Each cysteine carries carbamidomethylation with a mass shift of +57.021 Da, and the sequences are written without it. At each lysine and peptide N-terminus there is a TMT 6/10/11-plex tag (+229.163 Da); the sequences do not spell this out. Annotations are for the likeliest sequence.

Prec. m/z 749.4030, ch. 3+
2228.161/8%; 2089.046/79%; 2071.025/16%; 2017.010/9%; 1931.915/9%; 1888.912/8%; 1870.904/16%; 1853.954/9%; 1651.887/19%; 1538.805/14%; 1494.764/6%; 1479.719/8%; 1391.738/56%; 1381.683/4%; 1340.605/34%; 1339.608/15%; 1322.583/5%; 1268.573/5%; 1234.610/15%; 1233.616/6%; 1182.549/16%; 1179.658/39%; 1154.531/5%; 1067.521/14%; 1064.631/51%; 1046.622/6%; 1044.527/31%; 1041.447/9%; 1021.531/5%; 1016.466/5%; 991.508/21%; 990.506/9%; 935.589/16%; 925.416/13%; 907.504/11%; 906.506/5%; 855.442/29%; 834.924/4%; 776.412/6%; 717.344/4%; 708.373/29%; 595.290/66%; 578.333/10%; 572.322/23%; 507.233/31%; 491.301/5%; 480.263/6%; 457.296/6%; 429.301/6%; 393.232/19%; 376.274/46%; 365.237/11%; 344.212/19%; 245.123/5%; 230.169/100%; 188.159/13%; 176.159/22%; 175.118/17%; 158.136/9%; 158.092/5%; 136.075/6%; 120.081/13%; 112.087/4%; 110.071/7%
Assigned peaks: y1 376.274 | y2 491.301 | y3 578.333 | y4 935.589 | y5 1064.631 | y6 1179.658 | y8 1391.738 | y9 1538.805 | y10 1651.887 | y12 1853.954 | b1 393.232 | b2 480.263 | b3 595.290 | b4 708.373 | b5 855.442 | b7 1067.521 | b8 1182.549 | b10^2+ 834.924 | b12 1870.904 | y5-H2O 1046.622 | a1 365.237 | imm. F 120.081 | imm. Y 136.075 | whole tag 230.169
Candidate: YSDLFPDDEKSDK (confidence 90%)
Modified residues: only the fixed ones | Molecular formula: C92[13C]12H159N18[15N]3O33 | Explained intensity: 54% | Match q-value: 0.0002 | Protein: MACPF domain-containing protein (NEMVEDRAFT_v1g196263, A7RF41) | Position in protein: 420-432 | Species: Nematostella vectensis | Residues the ladder does not order: P6-D7

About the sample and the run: Organism: Nematostella vectensis. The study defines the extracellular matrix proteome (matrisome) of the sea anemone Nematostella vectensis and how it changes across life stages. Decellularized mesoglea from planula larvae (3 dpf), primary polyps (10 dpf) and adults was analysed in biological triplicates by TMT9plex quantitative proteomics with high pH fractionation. The digestion used trypsin. The measurements were made on Q Exactive.